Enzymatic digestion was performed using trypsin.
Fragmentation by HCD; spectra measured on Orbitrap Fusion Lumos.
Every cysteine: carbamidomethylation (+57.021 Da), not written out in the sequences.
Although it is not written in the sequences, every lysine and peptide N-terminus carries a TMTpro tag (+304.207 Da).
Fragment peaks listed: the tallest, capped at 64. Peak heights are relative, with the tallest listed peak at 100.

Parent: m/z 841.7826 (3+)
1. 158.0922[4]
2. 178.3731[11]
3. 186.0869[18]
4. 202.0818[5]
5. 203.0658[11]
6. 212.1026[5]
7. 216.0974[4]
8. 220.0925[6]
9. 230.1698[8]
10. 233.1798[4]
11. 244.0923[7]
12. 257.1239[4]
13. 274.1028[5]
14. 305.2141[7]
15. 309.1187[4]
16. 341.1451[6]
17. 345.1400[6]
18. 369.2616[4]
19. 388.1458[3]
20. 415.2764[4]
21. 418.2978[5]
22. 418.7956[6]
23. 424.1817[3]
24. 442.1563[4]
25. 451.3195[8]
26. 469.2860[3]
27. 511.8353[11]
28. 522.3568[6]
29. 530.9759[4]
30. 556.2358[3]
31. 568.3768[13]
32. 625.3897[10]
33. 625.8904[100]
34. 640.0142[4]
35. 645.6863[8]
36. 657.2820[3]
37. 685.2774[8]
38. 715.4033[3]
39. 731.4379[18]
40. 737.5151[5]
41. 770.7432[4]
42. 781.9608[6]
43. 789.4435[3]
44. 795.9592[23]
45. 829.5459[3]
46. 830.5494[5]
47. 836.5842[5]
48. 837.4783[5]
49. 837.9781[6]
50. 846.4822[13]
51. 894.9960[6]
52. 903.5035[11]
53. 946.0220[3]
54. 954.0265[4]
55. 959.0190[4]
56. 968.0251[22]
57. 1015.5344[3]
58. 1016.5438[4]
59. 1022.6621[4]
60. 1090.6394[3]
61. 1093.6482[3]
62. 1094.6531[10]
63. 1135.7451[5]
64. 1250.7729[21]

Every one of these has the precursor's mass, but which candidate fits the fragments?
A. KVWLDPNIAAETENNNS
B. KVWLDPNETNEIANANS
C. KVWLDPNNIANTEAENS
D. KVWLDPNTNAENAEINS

Best fit: B
Matched b and y ions stand at 12 for A, 16 for B, 12 for C and 13 for D.

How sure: confident, 99%
Labelled peaks:
| m/z | ion |
|---|---|
| 158.0922 | internal-AN-28 |
| 186.0869 | internal-AN |
| 202.0818 | y2-18 |
| 203.0658 | y2-17 |
| 212.1026 | internal-PN |
| 216.0974 | internal-TN |
| 220.0925 | y2 |
| 244.0923 | internal-NE |
| 257.1239 | internal-ANA |
| 274.1028 | y3-17 |
| 305.2141 | tag ion |
| 341.1451 | internal-PNE |
| 345.1400 | internal-NET |
| 369.2616 | b1^2 |
| 388.1458 | y4-17 |
| 418.7956 | b2^2 |
| 511.8353 | b3^2 |
| 556.2358 | internal-PNETN |
| 568.3768 | b4^2 |
| 625.8904 | b5^2 |
| 685.2774 | internal-PNETNE |
| 731.4379 | b7^2 |
| 737.5151 | b1 |
| 795.9592 | b8^2 |
| 836.5842 | b2 |
| 837.4783 | b9-18^2 |
| 837.9781 | b9-18^2 isotope |
| 846.4822 | b9^2 |
| 894.9960 | b10-17^2 |
| 903.5035 | b10^2 |
| 959.0190 | b11-18^2 |
| 968.0251 | b11^2 |
| 1022.6621 | b3 |
| 1135.7451 | b4 |
| 1250.7729 | b5 |